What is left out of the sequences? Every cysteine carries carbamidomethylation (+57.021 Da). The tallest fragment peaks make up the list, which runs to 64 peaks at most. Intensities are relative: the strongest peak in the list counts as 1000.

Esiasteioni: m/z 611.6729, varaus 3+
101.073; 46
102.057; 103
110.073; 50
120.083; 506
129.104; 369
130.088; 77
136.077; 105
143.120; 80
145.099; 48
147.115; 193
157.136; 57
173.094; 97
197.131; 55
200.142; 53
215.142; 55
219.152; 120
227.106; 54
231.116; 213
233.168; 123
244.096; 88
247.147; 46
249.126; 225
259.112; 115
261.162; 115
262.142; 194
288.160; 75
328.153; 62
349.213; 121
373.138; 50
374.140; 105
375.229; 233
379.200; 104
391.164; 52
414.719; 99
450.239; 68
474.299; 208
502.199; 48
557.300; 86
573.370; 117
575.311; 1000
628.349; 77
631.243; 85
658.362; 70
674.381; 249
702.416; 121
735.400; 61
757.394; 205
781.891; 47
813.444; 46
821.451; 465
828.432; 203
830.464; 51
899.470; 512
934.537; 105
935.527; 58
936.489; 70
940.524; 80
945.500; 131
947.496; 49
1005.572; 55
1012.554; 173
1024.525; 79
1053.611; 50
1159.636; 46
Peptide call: KGVNTQEAAIFVPETTK
Chance of being right: 0.99
PTMs: none | Chemical formula: C81H133N21O27 | Monoisotopic mass: 1831.9680 Da | Error: +15.7 ppm | Explained intensity: 67% | Bond coverage: 9 of 16 | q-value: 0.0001 | From protein: FtsX-like permease family protein (RAK27_01070, A0AAW9K4I5) | Location: 821-837 | Taxon: Carnobacterium maltaromaticum | Order taken from the database: K1-Q6, P13-E14
Identified fragments:
575.311  y5
899.470  b9
120.083  imm(F)
821.451  y7
129.104  y1-H2O
674.381  y6
231.116  y4-NH3++
757.394  b7
828.432  b8
147.115  y1
1012.554  b10
233.168  int IF-CO
349.213  y3
219.152  int FV-CO
261.162  int IF
934.537  y8
379.200  b7++
102.057  imm(E)
414.719  b8++
557.300  y5-H2O
130.088  y1-NH3
628.349  b6
288.160  y5++
658.362  y12-H2O++
450.239  b9++
328.153  int PET
1005.572  y9
197.131  int VP
227.106  int PE
247.147  int FV
101.073  imm(Q)
1159.636  b11

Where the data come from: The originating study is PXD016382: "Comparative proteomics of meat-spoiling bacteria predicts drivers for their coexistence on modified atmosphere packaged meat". Experimental condition: material: bacterial cells; medium: meat simulation medium; time: exponential growth phase. The sample was digested using trypsin. The measurements used Q Exactive HF-X as the mass spectrometer and HCD for fragmentation.